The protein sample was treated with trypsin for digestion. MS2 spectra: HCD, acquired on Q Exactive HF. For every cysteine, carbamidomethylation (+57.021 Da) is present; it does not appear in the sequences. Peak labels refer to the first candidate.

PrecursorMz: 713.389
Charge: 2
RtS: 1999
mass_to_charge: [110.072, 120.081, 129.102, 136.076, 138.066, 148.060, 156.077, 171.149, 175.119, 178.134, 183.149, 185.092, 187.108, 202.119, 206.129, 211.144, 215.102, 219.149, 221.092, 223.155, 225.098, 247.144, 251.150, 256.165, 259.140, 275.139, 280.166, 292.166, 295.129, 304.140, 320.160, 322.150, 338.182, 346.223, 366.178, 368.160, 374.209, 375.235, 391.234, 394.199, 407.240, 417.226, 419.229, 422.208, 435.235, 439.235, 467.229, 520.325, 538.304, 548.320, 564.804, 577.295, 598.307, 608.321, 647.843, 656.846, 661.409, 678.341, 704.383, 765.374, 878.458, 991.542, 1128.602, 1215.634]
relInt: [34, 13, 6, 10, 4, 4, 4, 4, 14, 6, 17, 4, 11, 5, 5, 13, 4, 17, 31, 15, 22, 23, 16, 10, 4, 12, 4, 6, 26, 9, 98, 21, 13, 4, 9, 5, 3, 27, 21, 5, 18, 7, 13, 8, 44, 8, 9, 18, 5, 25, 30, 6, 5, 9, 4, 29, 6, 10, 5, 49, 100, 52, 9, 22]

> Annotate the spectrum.
175.119 = y1, 375.235 = y3, 577.295 = y5, 678.341 = y6, 765.374 = y7, 878.458 = y8, 991.542 = y9, 1128.602 = y10, 564.804 = y10^2, 1215.634 = y11, 608.321 = y11^2, 656.846 = y12^2, 211.144 = b2, 435.235 = b4, 548.320 = b5, 661.409 = b6, 259.140 = y2-NH3, 647.843 = y12-H2O^2, 280.166 = b3-H2O, 417.226 = b4-H2O, 183.149 = a2, 407.240 = a4, 520.325 = a5, 704.383 = precursor-H2O^2, 185.092 = internal-PS, 187.108 = internal-DV-CO, 215.102 = internal-DV, 223.155 = internal-HI-CO, 225.098 = internal-SH, 251.150 = internal-HI, 304.140 = internal-PSH-H2O, 322.150 = internal-PSH, 338.182 = internal-SHI, 110.072 = imm H

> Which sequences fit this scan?
LPSHIISTSDVTR (prob. 99%)